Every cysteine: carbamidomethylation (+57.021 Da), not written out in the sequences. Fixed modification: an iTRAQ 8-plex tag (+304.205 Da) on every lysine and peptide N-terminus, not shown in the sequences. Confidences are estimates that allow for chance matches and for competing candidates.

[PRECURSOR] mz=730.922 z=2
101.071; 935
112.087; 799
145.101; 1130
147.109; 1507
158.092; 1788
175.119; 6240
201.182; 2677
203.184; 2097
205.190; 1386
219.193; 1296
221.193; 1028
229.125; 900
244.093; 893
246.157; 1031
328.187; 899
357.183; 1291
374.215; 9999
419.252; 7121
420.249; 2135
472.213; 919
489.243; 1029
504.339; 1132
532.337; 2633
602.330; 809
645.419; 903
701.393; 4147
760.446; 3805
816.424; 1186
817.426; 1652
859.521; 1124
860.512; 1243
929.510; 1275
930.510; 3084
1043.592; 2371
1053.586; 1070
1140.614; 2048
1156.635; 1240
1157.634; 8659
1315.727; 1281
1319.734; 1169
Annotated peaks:
175.119  y1
246.157  y2
374.215  y3
489.243  y4
602.330  y5
701.393  y6
816.424  y7
929.510  y8
419.252  b1
532.337  b2
645.419  b3
760.446  b4
859.521  b5
158.092  y1-NH3
357.183  y3-NH3
472.213  y4-NH3
504.339  a2
244.093  int(DQ)
328.187  int(LDV)
101.071  imm(Q)
112.087  imm(R-NH3)
ID: NLLDVIDQAR (prob. 0.99)
Modifications: only the fixed ones | Chemical formula: C56[13C]7H109N18[15N]O20 | Monoisotopic mass: 1459.8301 Da | Bond coverage: 9 of 9 | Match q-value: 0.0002 | Stretches of unproven order: none

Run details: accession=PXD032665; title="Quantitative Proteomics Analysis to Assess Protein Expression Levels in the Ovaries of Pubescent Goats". Sampled organism(s): Capra hircus. Experimental condition: strain: Anhui white goat; material: ovary; itraq mix: prepubertal and pubertal ovaries. Proteolysis was carried out with trypsin. The instrument in this experiment was Q Exactive HF.